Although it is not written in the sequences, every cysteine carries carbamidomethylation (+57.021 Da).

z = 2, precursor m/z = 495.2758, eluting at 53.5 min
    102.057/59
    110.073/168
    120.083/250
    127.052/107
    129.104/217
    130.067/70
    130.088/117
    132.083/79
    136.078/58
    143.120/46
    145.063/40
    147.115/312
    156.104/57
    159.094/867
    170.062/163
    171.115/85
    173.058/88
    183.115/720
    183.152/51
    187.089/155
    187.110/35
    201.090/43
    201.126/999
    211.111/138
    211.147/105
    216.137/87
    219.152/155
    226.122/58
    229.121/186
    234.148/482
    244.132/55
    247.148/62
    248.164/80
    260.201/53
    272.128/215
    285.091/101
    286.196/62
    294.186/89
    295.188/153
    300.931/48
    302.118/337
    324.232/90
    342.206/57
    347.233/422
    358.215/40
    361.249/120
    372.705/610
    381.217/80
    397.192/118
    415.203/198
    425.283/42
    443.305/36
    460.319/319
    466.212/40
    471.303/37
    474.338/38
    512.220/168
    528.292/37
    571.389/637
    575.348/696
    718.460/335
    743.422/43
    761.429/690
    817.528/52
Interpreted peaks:
| m/z | ion |
|---|---|
| 147.115 | y(1) |
| 234.148 | y(2) |
| 347.233 | y(3) |
| 460.319 | y(4) |
| 575.348 | y(5) |
| 761.429 | y(6) |
| 381.217 | y(6)^2 |
| 229.121 | b(2) |
| 415.203 | b(3) |
| 129.104 | y(1)-H2O |
| 130.088 | y(1)-NH3 |
| 216.137 | y(2)-H2O |
| 743.422 | y(6)-H2O |
| 372.705 | y(6)-NH3^2 |
| 211.111 | b(2)-H2O |
| 397.192 | b(3)-H2O |
| 512.220 | b(4)-H2O |
| 102.057 | a(1) |
| 201.126 | a(2) |
| 302.118 | internal WD |
| 342.206 | internal DIL |
| 528.292 | internal WDIL |
| 159.094 | immonium W |
Potential peptides:
- EVWDILSK, probability 99%
Mods: none
Formula: C46H72N10O14
Monoisotopic mass: 988.5229 Da
Share of listed intensity explained: 60%
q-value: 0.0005
Organism: Carnobacterium divergens
Neutral mass: 988.537 Da
Order not shown by the fragments: E1-V2
Probably co-isolated: GDVFPLLTK [z=2] - b(2) 173.058, y(2) 248.164, b(3) 272.128, y(3) 361.249, y(4) 474.338, y(5) 571.389, y(6) 718.460, y(7) 817.528

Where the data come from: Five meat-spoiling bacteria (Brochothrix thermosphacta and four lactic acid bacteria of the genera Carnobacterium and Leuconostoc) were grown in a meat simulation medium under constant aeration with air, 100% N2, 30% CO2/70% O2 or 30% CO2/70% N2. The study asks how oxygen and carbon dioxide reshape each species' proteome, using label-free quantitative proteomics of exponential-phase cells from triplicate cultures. Conditions of this sample: material: bacterial cells; medium: meat simulation medium; time: exponential growth phase. Protease: trypsin. Fragmentation by HCD; spectra measured on Q Exactive HF-X.